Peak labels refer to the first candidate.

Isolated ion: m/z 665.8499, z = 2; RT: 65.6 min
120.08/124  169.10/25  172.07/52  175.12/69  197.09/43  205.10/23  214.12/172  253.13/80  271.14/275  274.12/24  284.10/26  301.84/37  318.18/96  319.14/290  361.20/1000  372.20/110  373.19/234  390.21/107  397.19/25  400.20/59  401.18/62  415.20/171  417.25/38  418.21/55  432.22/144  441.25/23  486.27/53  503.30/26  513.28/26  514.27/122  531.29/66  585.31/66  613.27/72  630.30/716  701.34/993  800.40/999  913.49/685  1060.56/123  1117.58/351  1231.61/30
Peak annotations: 175.12 y1 +R | 361.20 y2 +W | 630.30 y5 +PGD | 701.34 y6 +A | 800.40 y7 +V | 913.49 y8 +L | 1060.56 y9 +F | 1117.58 y10 +G | 1231.61 y11 +N | 214.12 b2 +VN | 271.14 b3 +G | 418.21 b4 +F | 531.29 b5 +L | 613.27 y5-NH3 | 197.09 b2-NH3 | 253.13 b3-H2O | 400.20 b4-H2O | 401.18 b4-NH3 | 513.28 b5-H2O | 514.27 b5-NH3 | 390.21 a4 | 503.30 a5 | 169.10 int. AP | 172.07 int. NG | 205.10 int. GF | 318.18 int. GFL | 319.14 int. NGF | 417.25 int. GFLV | 432.22 int. NGFL | 120.08 F immonium
Proposed peptide: VNGFLVAPGDWR
Chance of being right: 0.99
Formula: C62H91N17O16
Calculated mass: 1329.6830 Da
Mass error: +1.7 ppm
Share of listed intensity explained: 90%
Order not fixed by the main ion series: P8-D10

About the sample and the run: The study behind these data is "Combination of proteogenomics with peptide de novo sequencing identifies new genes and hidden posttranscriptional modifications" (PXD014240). Organism(s): Sordaria macrospora. Experimental condition: strain: R19027 (wild type); genotype: wild type; genome: PRJNA391581; material: mycelium; time: 7 days; medium: BMM liquid medium; method: trypsin digestion, pH 8. The digest was prepared with trypsin.